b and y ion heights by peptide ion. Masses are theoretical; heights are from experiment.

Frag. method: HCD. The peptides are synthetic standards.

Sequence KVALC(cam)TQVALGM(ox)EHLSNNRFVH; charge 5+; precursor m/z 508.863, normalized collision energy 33
156.077 100 y1
228.171 1 b2
255.145 4 y2
286.665 2 b5²⁺
299.208 5 b3
337.189 2 b6²⁺
401.218 1 b7²⁺
412.292 10 b4
437.220 3 y7²⁺
467.223 2 y11³⁺
486.230 14 y12³⁺
493.762 3 y8²⁺
523.925 17 y13³⁺
547.604 9 y14³⁺
562.291 8 y9²⁺
572.323 7 b5
580.626 3 y15³⁺
585.636 1 b16³⁺
626.813 5 y10²⁺
672.358 3 y5
673.370 4 b6
700.330 3 y11²⁺
728.841 19 y12²⁺
785.383 8 y13²⁺
786.401 5 y6
801.429 6 b7
820.902 6 y14²⁺
870.436 2 y15²⁺
873.433 5 y7
986.517 3 y8

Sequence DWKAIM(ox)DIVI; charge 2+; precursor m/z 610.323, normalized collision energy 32
132.102 41 y1
231.170 42 y2
302.114 18 b2
381.186 12 b6²⁺
438.700 33 b7²⁺
501.246 20 b4
614.330 21 b5
761.365 16 b6
876.392 100 b7
989.476 39 b8

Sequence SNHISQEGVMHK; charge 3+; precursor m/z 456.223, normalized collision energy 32
147.113 21 y1
202.082 10 b2
208.110 5 y3²⁺
257.644 4 y4²⁺
270.132 10 b5²⁺
284.172 62 y2
286.155 18 y5²⁺
334.162 3 b6²⁺
339.141 86 b3
350.676 2 y6²⁺
414.705 2 y7²⁺
415.212 72 y3
427.194 5 b8²⁺
452.225 43 b4
458.221 8 y8²⁺
514.281 17 y4
539.257 36 b5
571.302 100 y5
583.293 11 y10²⁺
667.316 21 b6
700.345 44 y6
796.358 3 b7
828.403 3 y7
853.380 13 b8
915.435 7 y8
952.448 4 b9
1028.519 2 y9

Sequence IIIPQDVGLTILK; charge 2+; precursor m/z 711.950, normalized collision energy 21
147.113 1 y1
227.175 53 b2
260.197 1 y2
340.259 27 b3
373.281 1 y3
437.312 1 b4
474.329 1 y4
493.798 1 y9²⁺
542.324 100 y10²⁺
565.371 1 b5
587.413 1 y5
598.866 33 y11²⁺
644.434 1 y6
655.408 1 y12²⁺
680.398 1 b6
743.503 1 y7
779.466 1 b7
836.488 1 b8
858.529 1 y8
949.572 1 b9
986.588 1 y9
1050.619 1 b10
1083.641 33 y10
1163.703 1 b11
1196.725 4 y11
1276.787 1 b12
1309.809 1 y12

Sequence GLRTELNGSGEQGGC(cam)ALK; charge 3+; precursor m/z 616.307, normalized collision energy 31
147.113 25 y1
171.113 4 b2
260.197 18 y2
327.214 7 b3
331.234 15 y3
335.698 2 b6²⁺
367.187 7 y7²⁺
392.719 4 b7²⁺
421.230 7 b8²⁺
428.262 2 b4
431.708 1 y8²⁺
460.219 2 y9²⁺
464.746 3 b9²⁺
491.265 7 y4
493.257 2 b10²⁺
503.735 1 y10²⁺
548.286 19 y5
557.304 28 b5
557.778 2 b11²⁺
605.308 100 y6
650.318 2 b13²⁺
670.388 27 b6
678.829 1 b14²⁺
733.366 46 y7
784.431 28 b7
838.905 1 y16²⁺
841.453 20 b8
862.409 10 y8
919.430 32 y9
928.485 17 b9
985.506 16 b10
1006.462 6 y10
1063.484 6 y11
1114.549 12 b11
1177.527 2 y12